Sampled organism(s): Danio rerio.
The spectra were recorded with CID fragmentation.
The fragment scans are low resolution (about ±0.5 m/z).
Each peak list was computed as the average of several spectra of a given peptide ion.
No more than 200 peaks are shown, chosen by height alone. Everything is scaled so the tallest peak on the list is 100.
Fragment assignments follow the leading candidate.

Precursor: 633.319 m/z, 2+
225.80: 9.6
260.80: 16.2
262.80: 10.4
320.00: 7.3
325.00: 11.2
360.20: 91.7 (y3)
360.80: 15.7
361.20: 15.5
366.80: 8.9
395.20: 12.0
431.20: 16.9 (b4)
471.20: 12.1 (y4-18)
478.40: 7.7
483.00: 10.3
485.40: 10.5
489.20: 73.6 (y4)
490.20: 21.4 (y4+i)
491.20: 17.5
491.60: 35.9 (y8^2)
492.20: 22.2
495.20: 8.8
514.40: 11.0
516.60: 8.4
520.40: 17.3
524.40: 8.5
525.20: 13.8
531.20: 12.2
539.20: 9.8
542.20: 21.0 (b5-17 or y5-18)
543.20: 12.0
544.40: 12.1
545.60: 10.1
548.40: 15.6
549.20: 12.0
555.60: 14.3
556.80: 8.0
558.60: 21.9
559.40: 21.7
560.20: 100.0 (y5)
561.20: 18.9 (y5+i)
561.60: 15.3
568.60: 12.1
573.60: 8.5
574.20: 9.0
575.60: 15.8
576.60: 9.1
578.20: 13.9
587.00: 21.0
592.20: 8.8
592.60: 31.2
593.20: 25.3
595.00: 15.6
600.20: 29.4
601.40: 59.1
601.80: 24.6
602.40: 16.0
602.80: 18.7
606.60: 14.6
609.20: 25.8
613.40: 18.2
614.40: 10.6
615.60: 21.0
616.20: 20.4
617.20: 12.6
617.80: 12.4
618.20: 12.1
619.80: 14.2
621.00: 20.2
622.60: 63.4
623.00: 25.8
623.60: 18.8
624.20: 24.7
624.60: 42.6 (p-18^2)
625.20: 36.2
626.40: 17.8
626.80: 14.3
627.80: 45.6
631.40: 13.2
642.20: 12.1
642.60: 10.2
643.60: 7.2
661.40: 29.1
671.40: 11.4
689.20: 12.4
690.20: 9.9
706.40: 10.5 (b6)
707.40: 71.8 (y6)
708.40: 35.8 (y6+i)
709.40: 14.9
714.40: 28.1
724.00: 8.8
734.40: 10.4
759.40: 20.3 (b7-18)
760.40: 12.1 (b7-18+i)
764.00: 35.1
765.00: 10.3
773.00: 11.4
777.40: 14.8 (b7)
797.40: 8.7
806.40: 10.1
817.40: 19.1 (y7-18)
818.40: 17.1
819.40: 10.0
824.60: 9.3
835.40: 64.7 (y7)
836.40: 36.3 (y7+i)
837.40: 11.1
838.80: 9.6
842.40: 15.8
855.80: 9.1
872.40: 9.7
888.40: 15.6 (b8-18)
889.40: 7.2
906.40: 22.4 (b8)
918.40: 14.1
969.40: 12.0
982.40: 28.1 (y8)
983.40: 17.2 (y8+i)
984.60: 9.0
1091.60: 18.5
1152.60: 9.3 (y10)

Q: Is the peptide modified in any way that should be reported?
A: Yes, oxidation on M4.

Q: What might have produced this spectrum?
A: {"IGLM[Oxidation]QFAEGQR": 0.99}

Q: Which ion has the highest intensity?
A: It is y5 at m/z 560.20: the last 5 residues (AEGQR), charge 1+.